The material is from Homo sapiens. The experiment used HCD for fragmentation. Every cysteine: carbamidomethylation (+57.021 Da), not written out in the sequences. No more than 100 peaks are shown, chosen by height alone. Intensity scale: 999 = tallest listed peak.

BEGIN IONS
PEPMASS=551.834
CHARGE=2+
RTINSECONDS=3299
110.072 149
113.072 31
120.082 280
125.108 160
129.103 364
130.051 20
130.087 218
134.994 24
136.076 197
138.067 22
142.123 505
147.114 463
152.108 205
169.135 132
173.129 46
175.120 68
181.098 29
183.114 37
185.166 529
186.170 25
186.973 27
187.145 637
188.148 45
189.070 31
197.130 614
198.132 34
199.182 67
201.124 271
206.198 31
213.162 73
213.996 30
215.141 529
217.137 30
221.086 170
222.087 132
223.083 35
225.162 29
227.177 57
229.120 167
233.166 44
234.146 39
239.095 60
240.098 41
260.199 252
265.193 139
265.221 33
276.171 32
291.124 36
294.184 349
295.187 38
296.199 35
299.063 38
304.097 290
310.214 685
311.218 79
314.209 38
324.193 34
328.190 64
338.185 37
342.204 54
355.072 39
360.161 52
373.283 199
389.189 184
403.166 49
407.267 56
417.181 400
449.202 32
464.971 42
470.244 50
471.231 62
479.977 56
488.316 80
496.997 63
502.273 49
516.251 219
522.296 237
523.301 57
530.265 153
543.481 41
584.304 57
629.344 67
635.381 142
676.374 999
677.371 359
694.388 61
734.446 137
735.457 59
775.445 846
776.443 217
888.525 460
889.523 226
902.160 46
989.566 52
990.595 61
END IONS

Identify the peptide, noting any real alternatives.
LTLVGMDIIK - very high, 99%

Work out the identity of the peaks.
mz,ion
147.11,y1 +K
260.20,y2 +I
373.28,y3 +I
488.32,y4 +D
676.37,y6 +GM
775.45,y7 +V
888.53,y8 +L
215.14,b2 +LT
129.10,y1-H2O
130.09,y1-NH3
197.13,b2-H2O
310.21,b3-H2O
187.15,a2
185.17,LV-CO internal
189.07,GM internal
199.18,II-CO internal
201.12,DI-CO internal
213.16,LV internal
227.18,II internal
229.12,DI internal
296.20,TLV-H2O internal
304.10,GMD internal
314.21,TLV internal
342.20,DII internal
360.16,MDI internal
403.17,VGMD internal
417.18,GMDI internal
186.17,LV-CO internal isotope
188.15,a2 isotope
198.13,b2-H2O isotope
311.22,b3-H2O isotope
677.37,y6 isotope
776.44,y7 isotope
889.52,y8 isotope